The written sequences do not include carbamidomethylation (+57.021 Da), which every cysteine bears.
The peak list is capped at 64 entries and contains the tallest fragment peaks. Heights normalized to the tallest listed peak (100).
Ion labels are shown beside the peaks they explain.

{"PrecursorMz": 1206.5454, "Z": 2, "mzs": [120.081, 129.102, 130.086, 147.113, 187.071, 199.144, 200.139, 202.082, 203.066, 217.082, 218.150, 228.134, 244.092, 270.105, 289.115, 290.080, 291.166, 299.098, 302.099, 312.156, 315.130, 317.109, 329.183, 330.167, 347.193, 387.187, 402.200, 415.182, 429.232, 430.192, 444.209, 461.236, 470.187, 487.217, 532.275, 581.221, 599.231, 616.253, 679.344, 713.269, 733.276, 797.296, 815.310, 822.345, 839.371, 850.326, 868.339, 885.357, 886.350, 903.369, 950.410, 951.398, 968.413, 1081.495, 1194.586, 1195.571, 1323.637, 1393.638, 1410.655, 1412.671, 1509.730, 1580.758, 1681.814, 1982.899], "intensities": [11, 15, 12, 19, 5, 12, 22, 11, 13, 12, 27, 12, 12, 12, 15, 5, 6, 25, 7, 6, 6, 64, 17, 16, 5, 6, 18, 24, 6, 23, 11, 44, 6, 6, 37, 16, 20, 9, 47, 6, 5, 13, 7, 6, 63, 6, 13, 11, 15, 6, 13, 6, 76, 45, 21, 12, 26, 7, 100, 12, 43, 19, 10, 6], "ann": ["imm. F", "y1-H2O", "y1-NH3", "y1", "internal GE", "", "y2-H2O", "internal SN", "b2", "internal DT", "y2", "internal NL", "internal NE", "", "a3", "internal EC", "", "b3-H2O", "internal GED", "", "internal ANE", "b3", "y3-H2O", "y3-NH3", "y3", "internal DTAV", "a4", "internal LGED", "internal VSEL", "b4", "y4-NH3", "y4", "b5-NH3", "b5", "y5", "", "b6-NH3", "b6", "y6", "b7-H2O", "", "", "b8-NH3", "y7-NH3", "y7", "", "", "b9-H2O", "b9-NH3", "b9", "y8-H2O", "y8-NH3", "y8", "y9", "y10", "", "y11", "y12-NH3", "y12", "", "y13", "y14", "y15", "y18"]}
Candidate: DSNLGEDTAVSELIECFANEAK
Estimated confidence: 99%
Molecular formula: C100H158N26O41S
Precursor error: -1.5 ppm
Bonds covered: 20 of 21
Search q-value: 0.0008
Neutral mass: 2411.076 Da

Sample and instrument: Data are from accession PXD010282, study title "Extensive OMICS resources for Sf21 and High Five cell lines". Species listed for the study: Spodoptera frugiperda and Trichoplusia ni. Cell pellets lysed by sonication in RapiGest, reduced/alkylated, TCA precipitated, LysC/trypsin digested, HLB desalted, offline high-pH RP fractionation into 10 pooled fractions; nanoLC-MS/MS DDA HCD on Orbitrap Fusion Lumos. Proteins were digested with trypsin. The peak lists were processed by MaxQuant, which moves fragments of known charge to their 1+ m/z.